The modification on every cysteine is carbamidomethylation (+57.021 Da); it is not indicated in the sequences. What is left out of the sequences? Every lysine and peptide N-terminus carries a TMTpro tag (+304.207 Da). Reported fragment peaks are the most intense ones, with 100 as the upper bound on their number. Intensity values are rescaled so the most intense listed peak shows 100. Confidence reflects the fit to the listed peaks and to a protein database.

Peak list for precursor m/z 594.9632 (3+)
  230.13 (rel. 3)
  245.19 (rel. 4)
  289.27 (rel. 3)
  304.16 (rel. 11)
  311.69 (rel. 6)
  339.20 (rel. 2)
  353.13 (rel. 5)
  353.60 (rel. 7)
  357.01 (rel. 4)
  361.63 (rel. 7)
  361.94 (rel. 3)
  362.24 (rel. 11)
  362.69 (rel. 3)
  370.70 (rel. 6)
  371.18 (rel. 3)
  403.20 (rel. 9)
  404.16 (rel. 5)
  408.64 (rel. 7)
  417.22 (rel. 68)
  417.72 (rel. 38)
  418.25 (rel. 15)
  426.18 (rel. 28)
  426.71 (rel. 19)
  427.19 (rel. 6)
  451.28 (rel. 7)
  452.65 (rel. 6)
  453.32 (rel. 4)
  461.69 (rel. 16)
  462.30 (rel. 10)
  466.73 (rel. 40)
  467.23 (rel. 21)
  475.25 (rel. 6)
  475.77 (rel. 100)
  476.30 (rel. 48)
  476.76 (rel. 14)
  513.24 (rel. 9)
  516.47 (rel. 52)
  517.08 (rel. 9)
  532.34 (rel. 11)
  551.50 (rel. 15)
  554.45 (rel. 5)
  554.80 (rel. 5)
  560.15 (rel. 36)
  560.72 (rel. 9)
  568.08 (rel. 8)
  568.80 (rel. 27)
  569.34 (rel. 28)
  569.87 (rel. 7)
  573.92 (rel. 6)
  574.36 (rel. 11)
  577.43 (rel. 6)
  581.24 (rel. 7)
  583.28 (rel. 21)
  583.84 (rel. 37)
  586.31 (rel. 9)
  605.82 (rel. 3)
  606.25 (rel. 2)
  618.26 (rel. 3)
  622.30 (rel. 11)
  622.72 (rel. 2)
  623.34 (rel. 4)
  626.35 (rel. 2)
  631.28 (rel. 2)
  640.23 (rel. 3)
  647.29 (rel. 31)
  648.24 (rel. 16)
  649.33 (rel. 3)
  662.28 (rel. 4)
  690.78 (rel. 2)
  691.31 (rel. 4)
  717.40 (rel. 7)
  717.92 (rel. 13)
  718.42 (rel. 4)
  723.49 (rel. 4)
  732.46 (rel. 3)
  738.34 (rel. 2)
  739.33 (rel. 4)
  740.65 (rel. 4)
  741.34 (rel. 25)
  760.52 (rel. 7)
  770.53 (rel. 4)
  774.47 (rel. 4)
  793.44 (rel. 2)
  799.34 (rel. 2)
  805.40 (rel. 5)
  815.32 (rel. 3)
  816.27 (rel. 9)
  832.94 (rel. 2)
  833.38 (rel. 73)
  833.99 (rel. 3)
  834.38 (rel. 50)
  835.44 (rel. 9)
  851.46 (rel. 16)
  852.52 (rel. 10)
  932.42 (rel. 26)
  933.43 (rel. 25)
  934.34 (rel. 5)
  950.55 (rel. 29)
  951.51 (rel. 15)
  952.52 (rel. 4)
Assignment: LGM(ox)TQVWDENNR - near certain
Mods: oxidation on M3; Elemental formula: C69[13C]7H120N20[15N]2O25S; Calculated mass: 1781.8691 Da; Error: -0.8 ppm; Intensity explained: 38%; Bond coverage: 9 of 11; Order not shown by the fragments: L1-G2, N11-R12
Ions assigned: 289.27 is y2 | 403.20 is y3 | 532.34 is y4 | 647.29 is y5 | 833.38 is y6 | 417.22 is y6(2+) | 932.42 is y7 | 466.73 is y7(2+) | 581.24 is y9(2+) | 475.25 is b2 | 622.30 is b3 | 723.49 is b4 | 851.46 is b5 | 950.55 is b6 | 475.77 is b6(2+) | 568.80 is b7(2+) | 648.24 is y5 iso1 | 852.52 is b5 iso1 | 951.51 is b6 iso1

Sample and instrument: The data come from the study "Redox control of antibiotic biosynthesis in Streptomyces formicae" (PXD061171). Source organism: Streptomyces formicae. Experimental condition: material: whole-cell biomass; medium: SFM agar; time: 5 days growth. The digesting enzyme was trypsin. Which instrument and fragmentation? Orbitrap Eclipse and CID. Low-resolution MS/MS; allow 0.5 m/z on fragment masses.